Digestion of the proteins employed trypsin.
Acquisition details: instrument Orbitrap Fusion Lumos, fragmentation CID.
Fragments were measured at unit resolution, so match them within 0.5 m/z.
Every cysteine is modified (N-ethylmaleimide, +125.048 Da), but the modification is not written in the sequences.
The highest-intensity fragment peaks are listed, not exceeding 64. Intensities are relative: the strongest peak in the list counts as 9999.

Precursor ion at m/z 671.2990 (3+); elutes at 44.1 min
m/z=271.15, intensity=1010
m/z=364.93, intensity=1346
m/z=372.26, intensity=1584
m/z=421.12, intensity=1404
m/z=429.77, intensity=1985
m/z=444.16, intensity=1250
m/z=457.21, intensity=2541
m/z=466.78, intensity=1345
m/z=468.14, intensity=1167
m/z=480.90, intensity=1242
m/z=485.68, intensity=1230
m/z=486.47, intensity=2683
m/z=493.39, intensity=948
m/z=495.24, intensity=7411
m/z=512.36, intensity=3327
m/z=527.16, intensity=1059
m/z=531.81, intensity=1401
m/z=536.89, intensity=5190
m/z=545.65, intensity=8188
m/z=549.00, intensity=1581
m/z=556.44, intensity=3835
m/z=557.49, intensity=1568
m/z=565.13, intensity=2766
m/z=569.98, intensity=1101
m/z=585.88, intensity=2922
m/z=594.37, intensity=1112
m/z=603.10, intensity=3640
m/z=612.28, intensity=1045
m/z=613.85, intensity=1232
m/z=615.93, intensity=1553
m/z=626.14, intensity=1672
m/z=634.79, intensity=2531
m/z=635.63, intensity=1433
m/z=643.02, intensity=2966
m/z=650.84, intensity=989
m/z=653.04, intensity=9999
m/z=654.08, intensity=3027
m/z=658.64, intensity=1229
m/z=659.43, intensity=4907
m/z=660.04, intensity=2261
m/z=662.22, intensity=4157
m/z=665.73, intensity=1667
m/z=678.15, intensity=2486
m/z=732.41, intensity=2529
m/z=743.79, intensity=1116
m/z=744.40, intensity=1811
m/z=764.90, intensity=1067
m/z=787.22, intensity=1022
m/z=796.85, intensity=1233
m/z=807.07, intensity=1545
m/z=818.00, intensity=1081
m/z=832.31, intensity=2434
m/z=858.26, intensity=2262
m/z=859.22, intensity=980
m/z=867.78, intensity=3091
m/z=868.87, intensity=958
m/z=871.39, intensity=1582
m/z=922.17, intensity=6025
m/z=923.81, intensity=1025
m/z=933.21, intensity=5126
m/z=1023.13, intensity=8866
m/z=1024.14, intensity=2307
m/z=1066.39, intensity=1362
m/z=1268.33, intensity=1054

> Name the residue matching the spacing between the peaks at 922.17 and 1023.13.
The spacing of 100.96 matches threonine (T), whose residue mass is 101.05.

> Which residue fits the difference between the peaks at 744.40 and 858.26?
They sit 113.86 apart, and that matches asparagine (N) (residue mass 114.04).

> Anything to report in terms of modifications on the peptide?
No, nothing to report.

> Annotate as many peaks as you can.
271.15 is b(2)+; 429.77 is b(7)++; 495.24 is b(8)++; 512.36 is y(9)++; 536.89 is b(9)-H2O++; 545.65 is b(9)++; 549.00 is y(5)+; 594.37 is b(10)-H2O++; 603.10 is b(10)++; 634.79 is y(11)++; 678.15 is y(6)+; 732.41 is b(12)++; 744.40 is b(6)+; 796.85 is b(13)++; 807.07 is y(7)+; 832.31 is b(14)++; 858.26 is b(7)+; 859.22 is b(7)+ isotope; 867.78 is b(15)++; 871.39 is y(15)++; 922.17 is y(8)+; 933.21 is b(16)++; 1023.13 is y(9)+; 1024.14 is y(9)+ isotope; 1268.33 is y(11)+

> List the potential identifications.
NRTPFQNMTDEEEAAMK, near certain